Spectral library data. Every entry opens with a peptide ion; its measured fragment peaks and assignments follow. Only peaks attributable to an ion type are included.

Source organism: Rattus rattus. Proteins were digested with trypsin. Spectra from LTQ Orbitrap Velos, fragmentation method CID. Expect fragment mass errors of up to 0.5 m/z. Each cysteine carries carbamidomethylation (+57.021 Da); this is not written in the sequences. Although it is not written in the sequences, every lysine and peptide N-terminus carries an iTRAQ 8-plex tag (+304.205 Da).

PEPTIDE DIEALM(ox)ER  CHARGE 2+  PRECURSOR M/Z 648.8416
304.3;6 <y2>
420.4;100 <b1>
421.3;8 <b1+i>
451.4;19 <y3>
533.4;14 <b2>
564.4;14 <y4>
662.4;19 <b3>
663.4;4 <b3+i>
733.6;12 <b4>
734.7;4 <b4+i>
764.6;8 <y6>
846.6;11 <b5>
877.6;25 <y7>
878.5;12 <y7+i>
993.6;13 <b6>
ID confidence: 99%